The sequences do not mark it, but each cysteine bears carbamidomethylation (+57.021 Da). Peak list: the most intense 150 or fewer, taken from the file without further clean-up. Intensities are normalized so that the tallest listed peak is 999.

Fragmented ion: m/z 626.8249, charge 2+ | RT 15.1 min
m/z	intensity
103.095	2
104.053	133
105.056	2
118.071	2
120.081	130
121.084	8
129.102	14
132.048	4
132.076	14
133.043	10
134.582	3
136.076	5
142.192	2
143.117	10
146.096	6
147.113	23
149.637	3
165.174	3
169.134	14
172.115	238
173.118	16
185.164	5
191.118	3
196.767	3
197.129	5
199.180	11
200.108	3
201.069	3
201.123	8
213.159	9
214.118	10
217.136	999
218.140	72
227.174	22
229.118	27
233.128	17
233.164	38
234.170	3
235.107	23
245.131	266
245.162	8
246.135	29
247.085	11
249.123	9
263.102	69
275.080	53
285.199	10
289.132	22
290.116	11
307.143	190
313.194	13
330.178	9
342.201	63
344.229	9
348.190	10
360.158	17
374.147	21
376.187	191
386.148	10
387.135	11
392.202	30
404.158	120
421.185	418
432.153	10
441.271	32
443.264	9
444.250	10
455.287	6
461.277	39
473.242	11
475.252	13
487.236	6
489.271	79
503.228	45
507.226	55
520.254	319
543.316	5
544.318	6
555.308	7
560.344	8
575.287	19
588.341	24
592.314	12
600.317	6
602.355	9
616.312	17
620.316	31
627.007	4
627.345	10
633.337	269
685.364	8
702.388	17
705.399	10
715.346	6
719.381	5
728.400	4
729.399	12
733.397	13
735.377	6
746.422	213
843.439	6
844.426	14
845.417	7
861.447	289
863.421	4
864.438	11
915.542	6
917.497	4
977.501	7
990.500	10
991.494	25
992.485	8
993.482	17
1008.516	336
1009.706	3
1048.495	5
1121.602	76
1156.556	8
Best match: MLFDLLVNCK
Confidence: 0.99
Precursor mass error: -0.2 ppm; Matched intensity: 85%; Backbone bonds with an ion: 9 of 9; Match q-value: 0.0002; Observed mass: 1251.635 Da; Order taken from the database: none
Peak annotations:
| m/z | ion |
|---|---|
| 104.053 | imm. M |
| 105.056 | imm. M iso1 |
| 120.081 | imm. F |
| 121.084 | imm. F iso1 |
| 129.102 | y1-18 |
| 133.043 | imm. C(cam) |
| 147.113 | y1 |
| 185.164 | internal LV-28 |
| 199.180 | internal LL-28 |
| 201.123 | internal DL-28 |
| 213.159 | internal LV |
| 214.118 | internal VN |
| 217.136 | a2 |
| 218.140 | a2 iso1 |
| 227.174 | internal LL |
| 229.118 | internal DL |
| 235.107 | internal FD-28 |
| 245.131 | b2 |
| 246.135 | b2 iso1 |
| 247.085 | internal NC-28 |
| 263.102 | internal FD |
| 275.080 | internal NC |
| 289.132 | y2-18 |
| 290.116 | y2-17 |
| 307.143 | y2 |
| 342.201 | internal DLL |
| 374.147 | internal VNC |
| 376.187 | internal LFD |
| 392.202 | b3 |
| 404.158 | y3-17 |
| 421.185 | y3 |
| 441.271 | internal DLLV |
| 487.236 | internal LVNC |
| 489.271 | internal LFDL |
| 503.228 | y4-17 |
| 507.226 | b4 |
| 520.254 | y4 |
| 592.314 | a5 |
| 616.312 | y5-17 |
| 620.316 | b5 |
| 633.337 | y5 |
| 705.399 | a6 |
| 729.399 | y6-17 |
| 733.397 | b6 |
| 746.422 | y6 |
| 843.439 | y7-18 |
| 844.426 | y7-17 |
| 861.447 | y7 |
| 990.500 | y8-18 |
| 991.494 | y8-17 |
| 1008.516 | y8 |
| 1121.602 | y9 |

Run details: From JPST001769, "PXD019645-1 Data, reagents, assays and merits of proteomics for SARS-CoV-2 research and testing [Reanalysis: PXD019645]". Proteolysis: trypsin. Instrument = Orbitrap Fusion Lumos.